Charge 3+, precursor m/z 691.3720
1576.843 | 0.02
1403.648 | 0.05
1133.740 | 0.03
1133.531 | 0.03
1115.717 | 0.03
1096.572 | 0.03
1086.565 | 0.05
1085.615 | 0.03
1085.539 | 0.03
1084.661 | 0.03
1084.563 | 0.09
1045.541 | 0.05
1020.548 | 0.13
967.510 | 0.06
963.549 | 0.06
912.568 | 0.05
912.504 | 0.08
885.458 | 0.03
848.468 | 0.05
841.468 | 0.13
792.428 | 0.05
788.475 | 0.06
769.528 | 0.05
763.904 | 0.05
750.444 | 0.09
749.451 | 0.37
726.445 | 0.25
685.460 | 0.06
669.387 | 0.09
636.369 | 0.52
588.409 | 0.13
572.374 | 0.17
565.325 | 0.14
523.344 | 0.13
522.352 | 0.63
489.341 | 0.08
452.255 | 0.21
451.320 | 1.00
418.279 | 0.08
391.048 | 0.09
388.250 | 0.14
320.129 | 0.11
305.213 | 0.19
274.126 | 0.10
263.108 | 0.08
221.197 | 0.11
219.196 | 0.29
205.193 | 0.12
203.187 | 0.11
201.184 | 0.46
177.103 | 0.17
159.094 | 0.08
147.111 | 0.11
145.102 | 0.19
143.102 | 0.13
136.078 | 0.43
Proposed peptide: (+304.21)-M(+15.99)LAIYDGFDGFAK(+304.21) [secure]
Modified residues: an iTRAQ 8-plex tag on the N-terminus, oxidation on M1 and an iTRAQ 8-plex tag on K13 | Monoisotopic mass: 2071.0910 Da | Protein: ATP-dependent 6-phosphofructokinase, platelet type (PFKP, Q01813) | Stretches of unproven order: D6-G7, G10-F11
Peak annotations:
* 451.320 = y1
* 522.352 = y2
* 636.369 = b3
* 136.078 = imm. Y
* 749.451 = b4
* 726.445 = y4
* 452.255 = b1
* 305.213 = intact tag
* 572.374 = b3-64
* 565.325 = b2
* 841.468 = y5
* 1084.563 = b7
* 912.504 = b5
* 963.549 = b6-64

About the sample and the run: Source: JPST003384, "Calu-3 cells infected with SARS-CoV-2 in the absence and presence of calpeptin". organism=Homo sapiens. The sample: strain: Calu-3; material: cells. Digestion of the proteins employed trypsin. Recorded on TripleTOF 5600.